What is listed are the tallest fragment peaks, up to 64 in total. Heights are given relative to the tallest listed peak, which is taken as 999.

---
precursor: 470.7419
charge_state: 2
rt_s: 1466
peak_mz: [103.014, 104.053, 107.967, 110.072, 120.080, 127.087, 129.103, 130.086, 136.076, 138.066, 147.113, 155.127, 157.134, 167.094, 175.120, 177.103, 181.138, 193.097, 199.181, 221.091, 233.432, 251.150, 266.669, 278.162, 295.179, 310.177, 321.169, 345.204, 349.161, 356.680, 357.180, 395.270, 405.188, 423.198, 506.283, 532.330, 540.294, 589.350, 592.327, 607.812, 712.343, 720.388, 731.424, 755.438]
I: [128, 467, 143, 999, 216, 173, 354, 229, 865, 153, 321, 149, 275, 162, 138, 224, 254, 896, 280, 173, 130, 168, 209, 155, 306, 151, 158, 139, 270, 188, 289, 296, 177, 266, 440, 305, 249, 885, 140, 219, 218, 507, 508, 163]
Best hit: GYMGHLTR[Label:13C(6)] [99%]
Modified residues: a heavy SILAC label on R8
Elemental formula: C34[13C]6H63N13O11S
Calculated mass: 939.4692 Da
Mass error: +0.1 ppm
Share of listed intensity explained: 48%
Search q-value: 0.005
Precursor neutral mass: 939.469 Da
Residues the ladder does not order: G1-Y2, L6-T7
Peak annotations: [(104.053, "imm(M)"), (110.072, "imm(H)"), (136.076, "imm(Y)"), (181.138, "y1"), (193.097, "a2"), (221.091, "b2"), (251.150, "int. HL"), (266.669, "y4²⁺"), (295.179, "y5²⁺"), (395.270, "y3"), (532.330, "y4"), (589.350, "y5"), (720.388, "y6")]

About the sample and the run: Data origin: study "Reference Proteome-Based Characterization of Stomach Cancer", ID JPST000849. Species of origin: Homo sapiens. Conditions of this sample: strain: SNU-1; material: cells; health: stomach cancer; fraction: fraction 7. The sample was digested using trypsin. Note that the data were acquired on Q Exactive with HCD fragmentation.